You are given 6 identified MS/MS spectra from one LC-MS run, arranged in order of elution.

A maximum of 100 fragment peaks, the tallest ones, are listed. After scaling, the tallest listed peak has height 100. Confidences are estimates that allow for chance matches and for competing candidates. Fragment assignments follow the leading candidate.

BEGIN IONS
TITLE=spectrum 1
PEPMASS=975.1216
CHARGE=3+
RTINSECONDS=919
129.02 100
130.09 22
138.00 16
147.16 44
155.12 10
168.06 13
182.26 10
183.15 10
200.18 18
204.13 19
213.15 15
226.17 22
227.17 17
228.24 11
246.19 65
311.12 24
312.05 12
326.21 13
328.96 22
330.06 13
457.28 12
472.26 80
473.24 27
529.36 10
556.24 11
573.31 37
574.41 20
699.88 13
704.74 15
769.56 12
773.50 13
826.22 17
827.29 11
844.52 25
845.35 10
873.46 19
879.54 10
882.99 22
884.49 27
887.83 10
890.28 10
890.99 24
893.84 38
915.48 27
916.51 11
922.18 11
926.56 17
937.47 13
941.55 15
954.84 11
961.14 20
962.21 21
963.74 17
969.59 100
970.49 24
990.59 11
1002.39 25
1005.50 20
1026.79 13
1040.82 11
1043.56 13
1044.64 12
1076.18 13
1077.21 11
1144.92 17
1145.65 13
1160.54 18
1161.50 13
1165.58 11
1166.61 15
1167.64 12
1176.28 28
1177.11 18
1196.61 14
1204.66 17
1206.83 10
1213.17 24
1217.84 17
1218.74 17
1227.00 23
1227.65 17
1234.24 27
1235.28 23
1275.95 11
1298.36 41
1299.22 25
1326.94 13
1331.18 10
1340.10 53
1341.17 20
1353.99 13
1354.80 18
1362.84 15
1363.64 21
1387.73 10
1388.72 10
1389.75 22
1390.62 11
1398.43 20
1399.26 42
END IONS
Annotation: 129.02 (y1-18); 472.26 (y4); 246.19 (y2); 147.16 (y1); 1298.36 (y25(2+)); 893.84 (b26(3+)); 573.31 (y5); 1176.28 (b23(2+)); 915.48 (y9); 1234.24 (y23(2+)); 473.24 (y4 13C); 1002.39 (b10); 844.52 (y8); 1227.00 (b24(2+)); 873.46 (b9 or y16-18(2+)); 1160.54 (b12); 200.18 (b2); 1362.84 (y26(2+)); 1161.50 (b12 13C); 1043.56 (y10); 773.50 (y7); 1076.18 (b21(2+)); 457.28 (b5); 916.51 (y9 13C); 845.35 (y8 13C); 183.15 (b2-17); 1387.73 (y13); 1388.72 (y13 13C)
Proposed peptide: KAEGAGTEEEGTPKENETQAAAETPEVK with a sodium ion in place of a proton (+21.982 Da); the site is not settled
Confidence: 90%
Observed mass: 2922.343 Da

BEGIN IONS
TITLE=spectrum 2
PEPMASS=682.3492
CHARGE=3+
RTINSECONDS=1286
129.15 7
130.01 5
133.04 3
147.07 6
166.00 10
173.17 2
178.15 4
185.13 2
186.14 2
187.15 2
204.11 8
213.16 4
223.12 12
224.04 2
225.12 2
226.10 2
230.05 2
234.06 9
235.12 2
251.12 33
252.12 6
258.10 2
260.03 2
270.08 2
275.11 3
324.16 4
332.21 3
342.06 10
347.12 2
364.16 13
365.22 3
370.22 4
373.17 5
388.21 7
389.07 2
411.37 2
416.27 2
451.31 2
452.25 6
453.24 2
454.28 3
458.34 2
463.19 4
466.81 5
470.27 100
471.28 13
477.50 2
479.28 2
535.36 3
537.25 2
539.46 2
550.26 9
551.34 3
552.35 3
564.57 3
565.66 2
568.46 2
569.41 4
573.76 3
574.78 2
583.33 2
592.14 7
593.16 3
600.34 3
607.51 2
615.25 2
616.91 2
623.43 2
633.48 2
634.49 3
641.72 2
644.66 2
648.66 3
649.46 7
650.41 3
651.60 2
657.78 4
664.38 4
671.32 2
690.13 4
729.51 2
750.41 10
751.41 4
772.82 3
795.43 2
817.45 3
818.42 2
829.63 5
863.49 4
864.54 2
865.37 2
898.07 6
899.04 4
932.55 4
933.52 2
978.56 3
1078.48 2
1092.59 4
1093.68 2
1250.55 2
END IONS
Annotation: 251.12 (b2); 364.16 (y3); 223.12 (a2); 750.41 (y7); 550.26 (y5); 234.06 (b2-17); 204.11 (y2); 649.46 (y6); 388.21 (b3); 147.07 (y1); 898.07 (y16(2+)); 370.22 (b3-18); 863.49 (y8); 463.19 (y4); 751.41 (y7 13C); 1092.59 (y10); 978.56 (y9); 772.82 (y14(2+)); 600.34 (b5); 650.41 (y6 13C); 551.34 (y5 13C); 1093.68 (y10 13C); 729.51 (b6); 864.54 (y8 13C); 347.12 (y3-17); 389.07 (b3 13C)
Proposed peptide: LHHLVESHNN(deam)ITVSVC(cam)GK
Confidence: 85%
Competing matches: LHHLVESHN(deam)NITVSVC(cam)GK (confidence 15%)
Observed mass: 2044.026 Da

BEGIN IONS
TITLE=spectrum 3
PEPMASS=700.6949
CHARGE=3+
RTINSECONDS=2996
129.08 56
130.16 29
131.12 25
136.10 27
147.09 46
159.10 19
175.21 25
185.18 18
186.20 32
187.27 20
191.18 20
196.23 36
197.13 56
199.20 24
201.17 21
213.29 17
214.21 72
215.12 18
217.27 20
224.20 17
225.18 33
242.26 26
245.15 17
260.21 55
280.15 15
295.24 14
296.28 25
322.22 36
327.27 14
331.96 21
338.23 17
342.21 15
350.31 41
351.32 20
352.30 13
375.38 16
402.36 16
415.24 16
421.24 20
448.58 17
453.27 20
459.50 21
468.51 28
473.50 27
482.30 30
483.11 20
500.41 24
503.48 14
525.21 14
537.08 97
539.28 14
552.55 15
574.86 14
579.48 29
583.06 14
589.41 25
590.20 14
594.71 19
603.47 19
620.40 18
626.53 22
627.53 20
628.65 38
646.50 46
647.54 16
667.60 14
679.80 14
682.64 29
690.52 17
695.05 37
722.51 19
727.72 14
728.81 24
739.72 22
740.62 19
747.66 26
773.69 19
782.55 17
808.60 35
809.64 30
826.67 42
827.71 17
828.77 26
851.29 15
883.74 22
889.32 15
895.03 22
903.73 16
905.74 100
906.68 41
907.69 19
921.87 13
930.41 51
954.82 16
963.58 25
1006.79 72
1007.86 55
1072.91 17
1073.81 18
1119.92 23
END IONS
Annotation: 905.74 (y8); 214.21 (a2); 1006.79 (y9); 260.21 (y2); 1007.86 (y9 13C); 930.41 (y17(2+)); 147.09 (y1); 906.68 (y8 13C); 695.05 (precursor-18(3+)); 808.60 (y7); 579.48 (y5); 242.26 (b2); 296.28 (b3-17); 690.52 (y6-17); 375.38 (y3); 851.29 (y15(2+))
Proposed peptide: QLASEDISHITPTQGFN(deam)IK
Confidence: 98%
Observed mass: 2099.063 Da

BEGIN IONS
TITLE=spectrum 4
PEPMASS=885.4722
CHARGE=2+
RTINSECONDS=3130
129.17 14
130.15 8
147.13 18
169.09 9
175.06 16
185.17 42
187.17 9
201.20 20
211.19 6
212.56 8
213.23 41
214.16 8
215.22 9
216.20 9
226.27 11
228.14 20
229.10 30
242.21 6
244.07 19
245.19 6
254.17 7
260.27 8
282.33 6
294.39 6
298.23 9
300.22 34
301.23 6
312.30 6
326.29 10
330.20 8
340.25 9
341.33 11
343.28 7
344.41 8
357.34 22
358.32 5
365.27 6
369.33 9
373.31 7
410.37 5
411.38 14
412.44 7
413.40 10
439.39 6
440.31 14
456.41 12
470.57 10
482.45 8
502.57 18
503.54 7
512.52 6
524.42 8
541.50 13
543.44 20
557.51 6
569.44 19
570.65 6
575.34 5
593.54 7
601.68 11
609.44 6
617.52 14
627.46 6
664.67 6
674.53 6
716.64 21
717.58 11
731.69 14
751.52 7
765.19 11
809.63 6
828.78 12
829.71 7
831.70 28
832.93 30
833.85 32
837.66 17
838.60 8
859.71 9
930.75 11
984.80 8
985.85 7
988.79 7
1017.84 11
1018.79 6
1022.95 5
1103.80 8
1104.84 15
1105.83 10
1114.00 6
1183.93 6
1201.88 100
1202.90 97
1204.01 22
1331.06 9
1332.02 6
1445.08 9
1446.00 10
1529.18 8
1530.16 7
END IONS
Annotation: 1201.88 (y11); 185.17 (a2); 213.23 (b2); 831.70 (y7); 716.64 (y6); 569.44 (b5); 502.57 (y4); 1104.84 (y10); 440.31 (b4); 617.52 (y5); 541.50 (a5); 930.75 (y8); 1017.84 (y9); 601.68 (y11(2+)); 717.58 (y6 13C); 1105.83 (y10 13C); 326.29 (b3); 1446.00 (y13 13C); 1331.06 (y12); 1445.08 (y13); 503.54 (y4 13C); 373.31 (y3); 1018.79 (y9 13C); 1332.02 (y12 13C); 1183.93 (y11-18)
Proposed peptide: VLLNEPSSVN(deam)VDEVVR
Confidence: 98%
Observed mass: 1768.930 Da

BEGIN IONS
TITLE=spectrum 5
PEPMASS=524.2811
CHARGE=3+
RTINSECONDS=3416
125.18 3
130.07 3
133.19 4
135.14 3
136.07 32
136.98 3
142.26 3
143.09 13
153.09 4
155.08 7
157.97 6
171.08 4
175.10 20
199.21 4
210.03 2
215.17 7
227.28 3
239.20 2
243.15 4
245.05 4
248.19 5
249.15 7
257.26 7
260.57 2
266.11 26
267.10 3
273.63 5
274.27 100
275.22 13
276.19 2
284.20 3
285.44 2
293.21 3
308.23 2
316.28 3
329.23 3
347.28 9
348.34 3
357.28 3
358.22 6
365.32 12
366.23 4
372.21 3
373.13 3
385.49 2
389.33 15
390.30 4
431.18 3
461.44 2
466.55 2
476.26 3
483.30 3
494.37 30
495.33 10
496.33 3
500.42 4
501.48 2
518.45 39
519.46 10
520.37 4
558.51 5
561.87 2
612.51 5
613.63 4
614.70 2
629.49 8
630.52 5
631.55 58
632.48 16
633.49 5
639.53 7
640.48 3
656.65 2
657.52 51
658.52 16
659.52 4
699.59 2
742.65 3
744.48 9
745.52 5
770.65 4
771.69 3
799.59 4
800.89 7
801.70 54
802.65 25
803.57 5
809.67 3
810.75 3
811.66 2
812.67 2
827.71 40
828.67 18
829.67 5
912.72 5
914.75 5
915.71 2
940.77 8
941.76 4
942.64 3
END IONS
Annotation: 274.27 (y2); 631.55 (y5); 801.70 (y7); 657.52 (b5); 827.71 (b7); 518.45 (y4); 136.07 (imm Y); 494.37 (b4); 266.11 (b2); 802.65 (y7 13C); 175.10 (y1); 828.67 (b7 13C); 658.52 (b5 13C); 632.48 (y5 13C); 389.33 (y3); 365.32 (b3); 495.33 (b4 13C); 519.46 (y4 13C); 744.48 (y6); 347.28 (b3-18); 629.49 (a5); 914.75 (y8); 745.52 (y6 13C); 770.65 (b6); 390.30 (y3 13C); 366.23 (b3 13C); 771.69 (b6 13C); 915.71 (y8 13C)
Proposed peptide: HQVEYLGLLEN(deam)VR
Confidence: 99%
Observed mass: 1569.821 Da

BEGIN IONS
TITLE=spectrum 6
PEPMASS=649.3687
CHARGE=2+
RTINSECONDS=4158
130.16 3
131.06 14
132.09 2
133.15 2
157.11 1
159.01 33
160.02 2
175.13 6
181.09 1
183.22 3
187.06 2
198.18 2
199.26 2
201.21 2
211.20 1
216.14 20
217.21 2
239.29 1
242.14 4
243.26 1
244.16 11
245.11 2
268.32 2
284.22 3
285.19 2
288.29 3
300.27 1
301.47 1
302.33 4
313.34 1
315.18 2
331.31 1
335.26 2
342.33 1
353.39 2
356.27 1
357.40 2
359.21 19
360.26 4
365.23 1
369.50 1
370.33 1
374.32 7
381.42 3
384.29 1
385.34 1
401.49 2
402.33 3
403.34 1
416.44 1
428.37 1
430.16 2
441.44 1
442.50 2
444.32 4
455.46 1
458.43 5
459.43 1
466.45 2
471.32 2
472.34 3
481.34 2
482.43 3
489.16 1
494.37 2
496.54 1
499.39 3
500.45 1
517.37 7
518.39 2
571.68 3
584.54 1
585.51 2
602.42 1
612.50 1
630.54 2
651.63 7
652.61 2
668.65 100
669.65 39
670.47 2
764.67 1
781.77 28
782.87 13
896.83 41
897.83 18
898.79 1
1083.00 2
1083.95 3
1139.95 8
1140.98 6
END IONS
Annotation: 668.65 (y6); 896.83 (y8); 669.65 (y6 13C); 781.77 (y7); 216.14 (b3); 897.83 (y8 13C); 131.06 (a2); 782.87 (y7 13C); 1139.95 (y10); 651.63 (y6-17); 374.32 (a4); 517.37 (b5); 175.13 (y1); 1140.98 (y10 13C); 458.43 (y4); 499.39 (b5-18); 402.33 (b4); 288.29 (y2); 571.68 (y5); 652.61 (y6-17 13C); 1083.00 (y9); 630.54 (b6); 518.39 (b5 13C); 459.43 (y4 13C); 403.34 (b4 13C)
Proposed peptide: SAGWN(deam)IPIGLLR
Confidence: 99%
Observed mass: 1296.723 Da

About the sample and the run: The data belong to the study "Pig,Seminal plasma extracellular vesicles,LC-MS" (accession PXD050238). Origin (species): Sus scrofa domesticus. The sample: strain: Yorkshire; material: seminal plasma extracellular vesicles; extract: ultracentrifugation-isolated vesicles, urea lysis, FASP trypsin digest. The protein sample was treated with trypsin for digestion. Spectra from Orbitrap Fusion, fragmentation method HCD. Low-resolution MS/MS; allow 0.5 m/z on fragment masses.